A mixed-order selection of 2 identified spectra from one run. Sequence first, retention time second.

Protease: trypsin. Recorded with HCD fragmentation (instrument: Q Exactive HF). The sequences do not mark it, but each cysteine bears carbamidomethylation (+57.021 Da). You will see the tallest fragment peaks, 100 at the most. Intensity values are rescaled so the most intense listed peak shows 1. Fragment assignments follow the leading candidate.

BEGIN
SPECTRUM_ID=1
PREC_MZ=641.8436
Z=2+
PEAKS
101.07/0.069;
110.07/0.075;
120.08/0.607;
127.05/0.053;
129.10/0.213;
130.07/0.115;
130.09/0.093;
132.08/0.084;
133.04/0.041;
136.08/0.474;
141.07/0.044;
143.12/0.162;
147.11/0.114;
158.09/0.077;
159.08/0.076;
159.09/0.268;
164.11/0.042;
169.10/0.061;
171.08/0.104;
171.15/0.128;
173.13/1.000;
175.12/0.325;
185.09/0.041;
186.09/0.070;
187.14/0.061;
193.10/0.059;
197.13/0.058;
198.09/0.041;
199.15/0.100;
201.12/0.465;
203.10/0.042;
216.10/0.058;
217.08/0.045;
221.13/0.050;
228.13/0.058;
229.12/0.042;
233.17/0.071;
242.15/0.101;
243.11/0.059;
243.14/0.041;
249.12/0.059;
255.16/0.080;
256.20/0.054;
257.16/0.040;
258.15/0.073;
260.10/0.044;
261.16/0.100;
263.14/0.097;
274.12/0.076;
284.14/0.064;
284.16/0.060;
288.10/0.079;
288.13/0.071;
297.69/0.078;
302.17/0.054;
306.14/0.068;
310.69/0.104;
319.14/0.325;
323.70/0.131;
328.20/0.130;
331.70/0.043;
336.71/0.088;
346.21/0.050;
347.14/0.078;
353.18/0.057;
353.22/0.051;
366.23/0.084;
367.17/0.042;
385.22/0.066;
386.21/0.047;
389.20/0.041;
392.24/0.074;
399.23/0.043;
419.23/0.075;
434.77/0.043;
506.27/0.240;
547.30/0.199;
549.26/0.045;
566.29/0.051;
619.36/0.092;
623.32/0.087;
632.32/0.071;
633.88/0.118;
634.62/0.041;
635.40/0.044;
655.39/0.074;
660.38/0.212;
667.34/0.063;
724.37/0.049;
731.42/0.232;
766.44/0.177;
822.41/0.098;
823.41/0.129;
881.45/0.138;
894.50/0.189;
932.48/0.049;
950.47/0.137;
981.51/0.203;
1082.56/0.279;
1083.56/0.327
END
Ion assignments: 175.12 (y1 +R), 547.30 (y4 +SWV), 660.38 (y5 +I), 731.42 (y6 +A), 894.50 (y7 +Y), 981.51 (y8 +S), 1082.56 (y9 +T), 201.12 (b2 +SL), 302.17 (b3 +T), 389.20 (b4 +S), 823.41 (b8), 158.09 (y1-NH3), 257.16 (y2-NH3), 284.16 (b3-H2O), 173.13 (a2), 136.08 (immonium Y), 159.09 (immonium W)
Candidate: SLTSYAISWVR
Posterior probability: 0.99
tR = 24.9 min

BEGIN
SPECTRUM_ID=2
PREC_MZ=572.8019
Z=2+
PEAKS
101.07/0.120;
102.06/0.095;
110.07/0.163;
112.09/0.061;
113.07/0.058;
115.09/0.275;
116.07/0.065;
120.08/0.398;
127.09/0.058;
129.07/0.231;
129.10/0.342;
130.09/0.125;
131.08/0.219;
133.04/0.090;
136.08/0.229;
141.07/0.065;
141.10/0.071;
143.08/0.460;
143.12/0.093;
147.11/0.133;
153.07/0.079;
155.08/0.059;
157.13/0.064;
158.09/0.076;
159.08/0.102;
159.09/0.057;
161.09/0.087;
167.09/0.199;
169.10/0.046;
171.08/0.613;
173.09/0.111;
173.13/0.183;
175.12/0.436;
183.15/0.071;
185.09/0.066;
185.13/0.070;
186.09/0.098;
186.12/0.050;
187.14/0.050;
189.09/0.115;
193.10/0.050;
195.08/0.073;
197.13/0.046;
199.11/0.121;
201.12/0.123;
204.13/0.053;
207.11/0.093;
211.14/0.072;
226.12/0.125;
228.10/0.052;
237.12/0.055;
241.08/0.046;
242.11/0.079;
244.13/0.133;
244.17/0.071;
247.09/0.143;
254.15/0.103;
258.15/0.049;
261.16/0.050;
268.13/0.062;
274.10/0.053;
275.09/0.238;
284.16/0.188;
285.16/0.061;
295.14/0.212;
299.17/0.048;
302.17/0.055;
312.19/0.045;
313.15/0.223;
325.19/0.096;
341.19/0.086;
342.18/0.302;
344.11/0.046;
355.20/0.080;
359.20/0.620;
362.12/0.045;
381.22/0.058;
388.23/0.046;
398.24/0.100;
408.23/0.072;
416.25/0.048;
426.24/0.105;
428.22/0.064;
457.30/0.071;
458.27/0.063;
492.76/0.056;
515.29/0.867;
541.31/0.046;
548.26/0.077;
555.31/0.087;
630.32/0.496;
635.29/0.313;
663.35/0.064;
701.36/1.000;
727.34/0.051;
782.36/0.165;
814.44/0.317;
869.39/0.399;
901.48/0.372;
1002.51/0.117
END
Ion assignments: 175.12 (y1 +R), 359.20 (y3 +PS), 458.27 (y4 +V), 515.29 (y5 +G), 701.36 (y7 +AD), 814.44 (y8 +L), 901.48 (y9 +S), 143.08 (b2 +AA), 244.13 (b3 +T), 158.09 (y1-NH3), 341.19 (y3-H2O), 342.18 (y3-NH3), 492.76 (y10-H2O 2+), 226.12 (b3-H2O), 313.15 (b4-H2O), 426.24 (b5-H2O), 115.09 (a2), 155.08 (int. AT-H2O), 157.13 (int. LA-CO), 161.09 (int. TS-CO), 171.08 (int. TS-H2O), 173.09 (int. AT), 173.13 (int. SL-CO), 185.09 (int. PS), 185.13 (int. LA), 189.09 (int. TS), 197.13 (int. VP), 201.12 (int. SL), 254.15 (int. GVP), 284.16 (int. VPS), 302.17 (int. TSL), 112.09 (immonium R-NH3)
Candidate: AATSLADGVPSR
Posterior probability: 0.99
tR = 15.4 min